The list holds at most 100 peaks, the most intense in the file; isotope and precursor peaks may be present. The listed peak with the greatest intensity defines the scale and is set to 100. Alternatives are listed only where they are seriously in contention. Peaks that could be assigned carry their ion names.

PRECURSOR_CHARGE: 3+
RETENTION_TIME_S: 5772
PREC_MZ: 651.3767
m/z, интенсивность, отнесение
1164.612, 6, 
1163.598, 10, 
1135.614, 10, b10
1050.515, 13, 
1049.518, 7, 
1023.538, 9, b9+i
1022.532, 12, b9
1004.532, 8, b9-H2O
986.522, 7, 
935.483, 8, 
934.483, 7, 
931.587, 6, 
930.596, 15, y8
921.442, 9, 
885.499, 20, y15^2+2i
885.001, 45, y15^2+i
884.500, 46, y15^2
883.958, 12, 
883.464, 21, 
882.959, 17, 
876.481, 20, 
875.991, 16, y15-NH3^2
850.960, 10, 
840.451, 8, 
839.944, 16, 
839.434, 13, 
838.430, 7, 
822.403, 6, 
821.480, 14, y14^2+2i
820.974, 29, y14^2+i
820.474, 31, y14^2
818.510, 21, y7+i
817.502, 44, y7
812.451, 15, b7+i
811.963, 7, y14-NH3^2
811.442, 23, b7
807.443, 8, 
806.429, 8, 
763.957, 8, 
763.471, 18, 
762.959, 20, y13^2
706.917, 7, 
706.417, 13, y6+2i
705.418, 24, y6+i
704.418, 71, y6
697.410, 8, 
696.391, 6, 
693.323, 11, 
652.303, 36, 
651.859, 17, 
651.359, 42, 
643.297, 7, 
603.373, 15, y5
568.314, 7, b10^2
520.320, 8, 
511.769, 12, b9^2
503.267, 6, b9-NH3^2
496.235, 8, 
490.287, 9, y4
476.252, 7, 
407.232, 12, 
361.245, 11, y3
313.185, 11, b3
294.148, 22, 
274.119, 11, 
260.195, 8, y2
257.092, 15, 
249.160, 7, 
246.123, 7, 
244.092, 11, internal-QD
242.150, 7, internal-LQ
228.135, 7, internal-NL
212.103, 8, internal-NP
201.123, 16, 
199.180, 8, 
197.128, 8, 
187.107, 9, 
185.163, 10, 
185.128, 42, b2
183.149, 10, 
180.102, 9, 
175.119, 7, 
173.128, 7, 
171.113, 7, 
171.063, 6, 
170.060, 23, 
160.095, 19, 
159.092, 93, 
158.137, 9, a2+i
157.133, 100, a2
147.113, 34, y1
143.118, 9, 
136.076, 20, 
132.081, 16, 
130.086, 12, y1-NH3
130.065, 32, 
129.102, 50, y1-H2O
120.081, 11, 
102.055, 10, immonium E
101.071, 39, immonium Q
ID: ALQDIRNPNLITLETIK (firm)
Monoisotopic mass: 1951.1102 Da | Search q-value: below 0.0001 | Neutral mass: 1951.108 Da

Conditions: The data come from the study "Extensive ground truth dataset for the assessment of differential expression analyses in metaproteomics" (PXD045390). Proteins were proteolysed with trypsin. Data were collected with HCD fragmentation on Orbitrap Exploris 480.